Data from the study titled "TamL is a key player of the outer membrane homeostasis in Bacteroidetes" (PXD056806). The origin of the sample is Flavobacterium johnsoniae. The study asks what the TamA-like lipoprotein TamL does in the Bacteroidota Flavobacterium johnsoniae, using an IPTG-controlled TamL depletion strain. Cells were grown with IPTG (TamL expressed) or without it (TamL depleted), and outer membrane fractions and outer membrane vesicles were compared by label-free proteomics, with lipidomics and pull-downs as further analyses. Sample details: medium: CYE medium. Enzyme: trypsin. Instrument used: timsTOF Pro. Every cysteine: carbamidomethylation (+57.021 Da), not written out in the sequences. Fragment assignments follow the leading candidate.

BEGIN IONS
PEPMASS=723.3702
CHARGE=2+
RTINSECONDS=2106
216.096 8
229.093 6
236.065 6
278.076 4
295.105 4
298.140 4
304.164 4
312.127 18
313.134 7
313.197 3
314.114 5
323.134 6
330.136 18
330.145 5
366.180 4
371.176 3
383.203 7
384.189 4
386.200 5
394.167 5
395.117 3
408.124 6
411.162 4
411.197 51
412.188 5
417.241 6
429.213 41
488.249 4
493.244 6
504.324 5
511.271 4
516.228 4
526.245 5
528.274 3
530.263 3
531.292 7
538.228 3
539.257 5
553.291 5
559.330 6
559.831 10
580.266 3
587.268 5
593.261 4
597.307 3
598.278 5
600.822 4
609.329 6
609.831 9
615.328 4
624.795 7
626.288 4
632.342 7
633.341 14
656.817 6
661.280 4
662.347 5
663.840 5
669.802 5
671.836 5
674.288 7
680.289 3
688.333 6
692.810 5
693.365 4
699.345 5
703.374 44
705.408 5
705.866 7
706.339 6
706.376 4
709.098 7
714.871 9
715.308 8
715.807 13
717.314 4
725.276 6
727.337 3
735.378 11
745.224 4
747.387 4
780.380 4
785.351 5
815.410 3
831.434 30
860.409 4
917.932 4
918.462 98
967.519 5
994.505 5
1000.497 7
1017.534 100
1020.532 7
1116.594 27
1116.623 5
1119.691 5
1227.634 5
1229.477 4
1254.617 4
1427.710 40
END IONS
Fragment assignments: {"y2 +ER": 304.164, "y3 +L": 417.241, "y4 +N": 531.292, "y5 +T": 632.342, "y6 +A": 703.374, "y7 +Q": 831.434, "y8 +S": 918.462, "y9 +V": 1017.534, "y10 +V": 1116.594, "y11++ +T": 609.329, "b2 +NN": 229.093, "b3 +T": 330.145, "b4 +V": 429.213, "b5 +V": 528.274, "y9-NH3": 1000.497, "y11-NH3++": 600.822, "b3-H2O": 312.127, "b4-H2O": 411.197, "b4-NH3": 412.188, "b6-H2O": 597.307, "b6-NH3": 598.278, "b12-NH3": 1254.617, "prec-NH3++": 714.871, "y11++ isotope": 609.831}
Possible identities:
- NNTVVSQATNLER - 99%
Molecular formula: C58H100N20O23
Precursor error: -0.8 ppm
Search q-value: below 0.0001
Protein: TonB-dependent transporter Oar-like beta-barrel domain-containing protein (Fjoh_3920, A5FCY5)
Residues: 380-392
Measured neutral mass: 1444.726 Da
Residues the ladder does not order: E12-R13